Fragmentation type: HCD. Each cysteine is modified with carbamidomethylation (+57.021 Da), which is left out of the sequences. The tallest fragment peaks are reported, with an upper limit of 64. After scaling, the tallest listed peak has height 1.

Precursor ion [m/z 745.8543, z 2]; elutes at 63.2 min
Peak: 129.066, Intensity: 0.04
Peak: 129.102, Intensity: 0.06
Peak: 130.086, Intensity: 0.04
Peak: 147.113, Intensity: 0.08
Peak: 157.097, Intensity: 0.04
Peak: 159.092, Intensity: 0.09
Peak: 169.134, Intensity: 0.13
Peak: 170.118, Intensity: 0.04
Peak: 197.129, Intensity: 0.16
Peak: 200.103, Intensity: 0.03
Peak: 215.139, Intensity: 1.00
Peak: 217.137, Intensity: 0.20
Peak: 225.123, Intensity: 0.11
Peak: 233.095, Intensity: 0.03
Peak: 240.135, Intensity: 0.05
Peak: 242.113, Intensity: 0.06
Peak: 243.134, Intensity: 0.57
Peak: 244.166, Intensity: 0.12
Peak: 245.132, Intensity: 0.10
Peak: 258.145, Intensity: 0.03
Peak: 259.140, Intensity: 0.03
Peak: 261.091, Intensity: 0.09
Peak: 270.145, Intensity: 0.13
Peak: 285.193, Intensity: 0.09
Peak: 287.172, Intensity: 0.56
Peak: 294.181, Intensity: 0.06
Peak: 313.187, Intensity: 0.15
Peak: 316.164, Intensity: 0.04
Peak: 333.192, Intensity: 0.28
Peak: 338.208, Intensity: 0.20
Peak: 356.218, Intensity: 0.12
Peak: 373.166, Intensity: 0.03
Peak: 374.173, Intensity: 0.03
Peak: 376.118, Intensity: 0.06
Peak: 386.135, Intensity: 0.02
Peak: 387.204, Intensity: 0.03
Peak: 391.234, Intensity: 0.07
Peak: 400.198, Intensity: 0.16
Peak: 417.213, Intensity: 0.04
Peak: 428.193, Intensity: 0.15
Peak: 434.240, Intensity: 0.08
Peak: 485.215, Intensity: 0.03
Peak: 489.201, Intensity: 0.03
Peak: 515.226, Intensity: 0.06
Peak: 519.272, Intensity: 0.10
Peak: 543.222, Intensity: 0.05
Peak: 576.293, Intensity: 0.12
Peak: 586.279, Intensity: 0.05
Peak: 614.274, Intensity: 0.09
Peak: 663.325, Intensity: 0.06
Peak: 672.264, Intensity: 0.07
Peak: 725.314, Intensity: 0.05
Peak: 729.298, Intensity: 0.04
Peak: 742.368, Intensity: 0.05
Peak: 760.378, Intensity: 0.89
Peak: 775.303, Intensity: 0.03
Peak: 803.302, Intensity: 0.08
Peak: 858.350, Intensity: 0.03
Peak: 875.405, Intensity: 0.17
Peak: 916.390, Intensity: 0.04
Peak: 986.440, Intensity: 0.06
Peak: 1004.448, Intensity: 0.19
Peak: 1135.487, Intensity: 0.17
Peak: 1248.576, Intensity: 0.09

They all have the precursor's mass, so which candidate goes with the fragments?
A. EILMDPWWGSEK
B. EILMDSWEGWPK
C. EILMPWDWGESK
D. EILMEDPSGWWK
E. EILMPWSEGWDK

Candidate D.

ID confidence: 99%
Labelled peaks: y1-H2O 129.102, y1-NH3 130.086, y1 147.113, imm W 159.092, a2 215.139, int LM-CO 217.137, b2-H2O 225.123, int ME-CO 233.095, int PSG 242.113, b2 243.134, int LM 245.132, int ME 261.091, y2-NH3 316.164, y2 333.192, b3-H2O 338.208, b3 356.218, int WW 373.166, int LME 374.173, int MED 376.118, int PSGW 428.193, int LMED 489.201, y3 519.272, y4 576.293, int PSGWW 614.274, y5 663.325, y6-H2O 742.368, y6 760.378, y7 875.405, y8-H2O 986.440, y8 1004.448, y9 1135.487, y10 1248.576